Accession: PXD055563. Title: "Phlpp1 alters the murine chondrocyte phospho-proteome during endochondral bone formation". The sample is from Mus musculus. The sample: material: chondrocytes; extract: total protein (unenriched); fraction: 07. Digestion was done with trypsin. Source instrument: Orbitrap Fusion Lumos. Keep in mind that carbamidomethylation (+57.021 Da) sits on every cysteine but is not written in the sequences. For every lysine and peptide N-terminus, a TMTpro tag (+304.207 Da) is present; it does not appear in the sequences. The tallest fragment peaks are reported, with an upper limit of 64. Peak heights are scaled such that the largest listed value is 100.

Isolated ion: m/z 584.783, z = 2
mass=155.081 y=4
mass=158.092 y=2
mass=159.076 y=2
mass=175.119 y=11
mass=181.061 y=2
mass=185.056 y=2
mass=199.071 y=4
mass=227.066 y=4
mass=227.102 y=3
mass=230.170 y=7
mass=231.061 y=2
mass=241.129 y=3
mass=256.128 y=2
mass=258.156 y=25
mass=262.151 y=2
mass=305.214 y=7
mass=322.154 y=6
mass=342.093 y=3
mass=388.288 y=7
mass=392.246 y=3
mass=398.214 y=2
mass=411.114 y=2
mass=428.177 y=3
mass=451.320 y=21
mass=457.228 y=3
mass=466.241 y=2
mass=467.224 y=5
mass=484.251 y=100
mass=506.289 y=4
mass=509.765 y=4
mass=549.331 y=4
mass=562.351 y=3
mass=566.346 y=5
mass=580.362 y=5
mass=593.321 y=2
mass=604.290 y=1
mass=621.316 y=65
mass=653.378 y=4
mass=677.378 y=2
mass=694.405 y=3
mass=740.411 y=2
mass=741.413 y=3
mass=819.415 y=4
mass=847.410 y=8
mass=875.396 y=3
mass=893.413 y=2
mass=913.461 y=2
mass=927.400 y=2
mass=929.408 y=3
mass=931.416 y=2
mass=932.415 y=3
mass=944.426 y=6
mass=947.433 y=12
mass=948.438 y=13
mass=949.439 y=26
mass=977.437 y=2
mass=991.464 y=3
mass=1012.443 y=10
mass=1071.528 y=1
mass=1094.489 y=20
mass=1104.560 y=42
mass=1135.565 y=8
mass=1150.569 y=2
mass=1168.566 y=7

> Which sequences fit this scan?
SNDPEM[+15.9949]R (fairly confident)

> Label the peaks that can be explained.
y1+ +R = 175.119, y2+ +M[+15.9949] = 322.154, b1+ +S = 392.246, b2+ +N = 506.289, b3+ +D = 621.316, b5+ +PE = 847.410, y1-NH3+ = 158.092, y2-CH4SO+ = 258.156, y4-CH4SO+ = 484.251, b3-NH3+ = 604.290, a3+ = 593.321, a5+ = 819.415, tag ion = 305.214

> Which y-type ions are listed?
y1 and y2.

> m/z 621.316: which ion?
Identity of m/z 621.316: b3+ - the first 3 residues (SND), charge 1+.